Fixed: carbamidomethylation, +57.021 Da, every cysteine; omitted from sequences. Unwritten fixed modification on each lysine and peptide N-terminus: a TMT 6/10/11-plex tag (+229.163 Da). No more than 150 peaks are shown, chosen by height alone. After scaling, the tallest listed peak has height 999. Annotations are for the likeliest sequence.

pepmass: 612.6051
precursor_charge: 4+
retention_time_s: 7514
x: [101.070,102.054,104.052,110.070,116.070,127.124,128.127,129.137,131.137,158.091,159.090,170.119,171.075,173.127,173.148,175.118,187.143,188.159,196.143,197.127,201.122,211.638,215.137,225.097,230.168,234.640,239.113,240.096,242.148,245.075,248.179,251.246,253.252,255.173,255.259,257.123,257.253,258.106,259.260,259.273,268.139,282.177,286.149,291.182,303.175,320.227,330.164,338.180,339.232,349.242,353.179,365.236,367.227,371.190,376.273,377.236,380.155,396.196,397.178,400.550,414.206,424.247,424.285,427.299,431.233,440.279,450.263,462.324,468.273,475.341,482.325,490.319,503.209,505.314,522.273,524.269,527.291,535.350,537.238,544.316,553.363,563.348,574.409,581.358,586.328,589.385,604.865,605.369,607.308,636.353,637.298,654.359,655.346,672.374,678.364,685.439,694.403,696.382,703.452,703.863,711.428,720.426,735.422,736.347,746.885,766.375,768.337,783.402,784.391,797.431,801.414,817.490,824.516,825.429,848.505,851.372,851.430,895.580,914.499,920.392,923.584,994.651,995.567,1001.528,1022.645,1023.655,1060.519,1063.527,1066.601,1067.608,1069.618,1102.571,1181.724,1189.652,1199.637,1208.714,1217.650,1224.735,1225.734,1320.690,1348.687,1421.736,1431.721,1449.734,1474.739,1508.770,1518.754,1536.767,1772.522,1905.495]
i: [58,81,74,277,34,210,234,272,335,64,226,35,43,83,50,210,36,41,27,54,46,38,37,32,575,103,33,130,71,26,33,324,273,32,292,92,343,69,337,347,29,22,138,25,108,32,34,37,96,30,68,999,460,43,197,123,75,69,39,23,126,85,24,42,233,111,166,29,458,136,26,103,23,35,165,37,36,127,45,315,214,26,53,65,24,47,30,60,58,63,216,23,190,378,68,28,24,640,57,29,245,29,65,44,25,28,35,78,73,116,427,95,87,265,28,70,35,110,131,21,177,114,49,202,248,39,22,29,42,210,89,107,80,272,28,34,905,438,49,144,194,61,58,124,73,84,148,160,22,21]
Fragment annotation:
m/z 102.054: Imm-E
m/z 110.070: Imm-H
m/z 127.124: reporter ion
m/z 128.127: reporter ion
m/z 129.137: reporter ion
m/z 131.137: reporter ion
m/z 159.090: Imm-W
m/z 230.168: tag ion
m/z 376.273: y1
m/z 475.341: y2
m/z 482.325: b2-NH3
m/z 544.316: b12+++
m/z 574.409: y3
m/z 604.865: b8++
m/z 685.439: y4-H2O
m/z 694.403: b4-NH3
m/z 703.452: y4
m/z 711.428: b4
m/z 817.490: y5
m/z 824.516: b5
m/z 923.584: b6
m/z 994.651: a7
m/z 1022.645: b7
m/z 1023.655: b7 isotope
m/z 1208.714: b8
Candidate: RIPDLVVWPTSHNEVVK - 0.90
PTMs: only the fixed ones | Molecular formula: C107[13C]8H185N27[15N]2O29 | Calculated mass: 2446.4102 Da | Error: -7.7 ppm | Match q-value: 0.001 | Protein match: Alkylglycerone-phosphate synthase (MGAL_10B028680, A0A8B6D7H3) | Observed mass: 2446.391 Da | Stretches of unproven order: R1-D4, P9-H12

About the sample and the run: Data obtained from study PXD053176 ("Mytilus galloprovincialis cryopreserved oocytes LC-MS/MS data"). Organism(s): Mytilus galloprovincialis. Conditions of this sample: material: oocytes; multiplexed conditions: seawater control, DMSO 1.5 M, ethylene glycol 1.5 M, each cryoprotectant with flash freezing or monitored slow freezing; fraction: 7. Digestion was done with trypsin. MS instrument: LTQ Orbitrap Elite.